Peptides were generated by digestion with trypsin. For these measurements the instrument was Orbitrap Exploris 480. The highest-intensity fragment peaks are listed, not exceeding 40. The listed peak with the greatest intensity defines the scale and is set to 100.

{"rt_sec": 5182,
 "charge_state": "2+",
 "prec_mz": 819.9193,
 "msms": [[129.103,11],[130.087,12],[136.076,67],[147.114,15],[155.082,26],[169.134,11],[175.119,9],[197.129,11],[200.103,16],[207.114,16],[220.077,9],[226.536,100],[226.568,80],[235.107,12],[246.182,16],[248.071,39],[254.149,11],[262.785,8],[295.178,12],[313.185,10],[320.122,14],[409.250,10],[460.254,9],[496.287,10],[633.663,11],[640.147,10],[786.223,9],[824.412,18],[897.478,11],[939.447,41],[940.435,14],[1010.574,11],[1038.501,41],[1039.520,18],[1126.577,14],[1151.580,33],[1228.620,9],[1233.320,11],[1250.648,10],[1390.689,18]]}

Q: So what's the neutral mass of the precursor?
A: 1637.824 Da, where the mass equals 2 times (m/z − 1.00728).

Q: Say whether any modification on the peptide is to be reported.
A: No.

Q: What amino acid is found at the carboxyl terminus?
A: It is arginine (R).

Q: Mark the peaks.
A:
136.08,immonium Y
175.12,y1
207.11,a2
235.11,b2
254.15,internal GPV
824.41,y7
939.45,y8
1038.50,y9
1151.58,y10
1250.65,y11

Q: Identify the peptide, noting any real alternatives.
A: SFGPVLVDQLYGGMR
Match probability: 0.99

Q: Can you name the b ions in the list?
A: b2.